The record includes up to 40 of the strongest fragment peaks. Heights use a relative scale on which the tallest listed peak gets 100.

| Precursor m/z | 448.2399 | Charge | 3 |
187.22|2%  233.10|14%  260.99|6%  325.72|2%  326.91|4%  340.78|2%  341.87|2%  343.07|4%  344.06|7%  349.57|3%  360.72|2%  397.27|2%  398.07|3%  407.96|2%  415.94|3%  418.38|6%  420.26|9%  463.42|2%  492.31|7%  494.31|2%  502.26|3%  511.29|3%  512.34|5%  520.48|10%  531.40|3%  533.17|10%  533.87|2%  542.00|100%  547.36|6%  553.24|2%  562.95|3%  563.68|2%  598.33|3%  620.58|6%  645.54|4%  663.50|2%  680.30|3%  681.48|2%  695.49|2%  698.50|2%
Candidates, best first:
#1 EGYNKAVYTGIK, 65%
Precursor neutral mass: 1341.698 Da
Ions assigned: y_6++ at 340.78; y_4 at 418.38; b_8++ at 463.42; b_10-H2O++ at 533.17; b_10++ at 542.00; y_6 at 680.30

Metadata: The sample was obtained from Bos taurus. Sample conditions: material: brain cortex; health: healthy; treatment: adult (7-12 years). Proteolysis: trypsin. Mass spectrometer: LTQ Orbitrap. Fragmentation method: CID. Fragment masses are of low resolution, good to about 0.5 m/z.